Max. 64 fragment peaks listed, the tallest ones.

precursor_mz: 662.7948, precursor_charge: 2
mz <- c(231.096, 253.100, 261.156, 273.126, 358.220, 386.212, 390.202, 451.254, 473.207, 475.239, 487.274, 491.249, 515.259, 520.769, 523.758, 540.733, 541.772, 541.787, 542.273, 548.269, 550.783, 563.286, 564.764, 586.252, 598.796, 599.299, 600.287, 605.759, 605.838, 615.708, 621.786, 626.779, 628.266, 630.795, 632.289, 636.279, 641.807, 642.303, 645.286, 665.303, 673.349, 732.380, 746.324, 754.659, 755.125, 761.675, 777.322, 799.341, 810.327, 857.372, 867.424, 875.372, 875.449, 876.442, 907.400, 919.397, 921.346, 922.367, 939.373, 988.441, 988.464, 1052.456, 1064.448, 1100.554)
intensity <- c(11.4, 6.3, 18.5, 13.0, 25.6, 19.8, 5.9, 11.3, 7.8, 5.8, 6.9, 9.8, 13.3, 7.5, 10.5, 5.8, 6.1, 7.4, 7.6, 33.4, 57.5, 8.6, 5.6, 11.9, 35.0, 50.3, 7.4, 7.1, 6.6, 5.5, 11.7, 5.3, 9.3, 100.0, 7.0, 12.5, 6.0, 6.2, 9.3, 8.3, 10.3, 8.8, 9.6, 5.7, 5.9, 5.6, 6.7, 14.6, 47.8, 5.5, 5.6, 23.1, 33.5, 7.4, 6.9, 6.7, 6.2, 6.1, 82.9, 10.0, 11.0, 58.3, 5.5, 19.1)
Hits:
1. (fo)-LMIEM(ox)DGTENK | good
Calculated monoisotopic mass: 1323.5687 Da; Mass error: +4.8 ppm; Backbone bonds with an ion: 7 of 10; Order taken from the database: L1-M2, M5-D6, N10-K11
Fragment annotation: 261.16: y2, 273.13: b2, 358.22: a3, 386.21: b3, 390.20: y3, 491.25: y4, 515.26: b4, 548.27: y5, 630.80: parent-CH4SO++, 645.29: y6-H2O, 777.32: b6, 810.33: y7, 875.37: y8-CH4SO, 921.35: y8-H2O, 939.37: y8, 988.46: y9-CH4SO, 1052.46: y9, 1064.45: b9

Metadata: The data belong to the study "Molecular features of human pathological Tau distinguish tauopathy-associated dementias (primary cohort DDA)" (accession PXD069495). The origin of the sample is Homo sapiens. Sample details: material: cerebral cortex; clinical group: chronic traumatic encephalopathy; extract: sarkosyl-insoluble fraction. Digest: trypsin. What were the spectra measured on? timsTOF Pro.